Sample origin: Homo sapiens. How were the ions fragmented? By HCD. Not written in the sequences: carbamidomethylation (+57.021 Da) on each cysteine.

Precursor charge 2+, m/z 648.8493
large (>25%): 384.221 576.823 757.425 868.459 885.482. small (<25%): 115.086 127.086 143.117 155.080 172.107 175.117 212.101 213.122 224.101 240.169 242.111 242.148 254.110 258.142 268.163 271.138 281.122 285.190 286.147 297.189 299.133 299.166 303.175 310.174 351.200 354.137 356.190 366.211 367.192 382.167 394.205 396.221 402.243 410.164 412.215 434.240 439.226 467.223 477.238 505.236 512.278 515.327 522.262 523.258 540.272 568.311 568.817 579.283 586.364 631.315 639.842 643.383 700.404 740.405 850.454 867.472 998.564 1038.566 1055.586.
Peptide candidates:
#1 SGPGIQGGGAIVQR | 99%
Molecular formula: C54H93N19O18
Matched intensity: 83%
Bonds covered: 12 of 13
Source protein: Aryl hydrocarbon receptor nuclear translocator (ARNT, P27540)
Species: Homo sapiens
Precursor neutral mass: 1295.684 Da
Peak annotations:
| m/z | ion |
|---|---|
| 175.117 | y1 |
| 303.175 | y2 |
| 402.243 | y3 |
| 515.327 | y4 |
| 586.364 | y5 |
| 643.383 | y6 |
| 700.404 | y7 |
| 757.425 | y8 |
| 885.482 | y9 |
| 998.564 | y10 |
| 1055.586 | y11 |
| 576.823 | y12(2+) |
| 242.111 | b3 |
| 299.133 | b4 |
| 412.215 | b5 |
| 540.272 | b6 |
| 286.147 | y2-NH3 |
| 740.405 | y8-NH3 |
| 868.459 | y9-NH3 |
| 1038.566 | y11-NH3 |
| 568.311 | y12-NH3(2+) |
| 224.101 | b3-H2O |
| 281.122 | b4-H2O |
| 394.205 | b5-H2O |
| 522.262 | b6-H2O |
| 579.283 | b7-H2O |
| 271.138 | a4 |
| 384.221 | a5 |
| 512.278 | a6 |
| 639.842 | p-H2O(2+) |
| 127.086 | int(GP-CO) |
| 155.080 | int(GP) |
| 212.101 | int(GPG) |
| 242.148 | int(IQ) |
| 268.163 | int(PGI) |
| 299.166 | int(GIQ) |
| 356.190 | int(GIQG) |
| 396.221 | int(PGIQ) |
| 568.817 | y12-NH3(2+) iso1 |